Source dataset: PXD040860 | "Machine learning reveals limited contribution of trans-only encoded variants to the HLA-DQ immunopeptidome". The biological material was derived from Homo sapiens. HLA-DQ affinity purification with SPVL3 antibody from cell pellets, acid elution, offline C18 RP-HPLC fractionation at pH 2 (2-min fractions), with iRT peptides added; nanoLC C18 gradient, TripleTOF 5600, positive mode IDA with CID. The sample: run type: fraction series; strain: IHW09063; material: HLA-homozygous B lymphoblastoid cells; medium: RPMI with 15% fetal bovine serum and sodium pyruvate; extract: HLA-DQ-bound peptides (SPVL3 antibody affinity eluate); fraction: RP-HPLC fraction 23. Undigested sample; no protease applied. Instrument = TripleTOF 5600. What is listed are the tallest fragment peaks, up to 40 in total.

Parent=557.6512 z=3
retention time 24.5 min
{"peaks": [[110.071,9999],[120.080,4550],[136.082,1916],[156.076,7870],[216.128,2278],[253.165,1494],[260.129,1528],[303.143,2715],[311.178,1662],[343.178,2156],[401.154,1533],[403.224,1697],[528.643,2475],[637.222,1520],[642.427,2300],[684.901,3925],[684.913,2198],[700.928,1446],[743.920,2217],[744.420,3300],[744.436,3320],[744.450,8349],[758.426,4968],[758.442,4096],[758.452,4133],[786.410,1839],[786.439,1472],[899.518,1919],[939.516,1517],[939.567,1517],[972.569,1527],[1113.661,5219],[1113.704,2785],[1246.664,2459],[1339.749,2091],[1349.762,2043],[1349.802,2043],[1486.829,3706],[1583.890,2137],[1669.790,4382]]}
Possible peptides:
- SPASRSISLLRLSFH (prob. 0.99)
PTMs: none
Bonds covered: 7 of 14
From protein: CD70 antigen (CD70, P32970)
Protein's organism: Homo sapiens
Observed mass: 1669.932 Da
Order not shown by the fragments: A3-I7, L10-S13
Fragment annotation: H immonium = 110.07 | F immonium = 120.08 | y1 = 156.08 | y2 = 303.14 | y14³⁺ = 528.64 | b13²⁺ = 684.90 | y13²⁺ = 743.92 | y13²⁺ M+1 = 744.42 | b14²⁺ = 758.44 | b8 = 786.41 | b9 = 899.52 | y8 = 972.57 | y13 = 1486.83 | y14 = 1583.89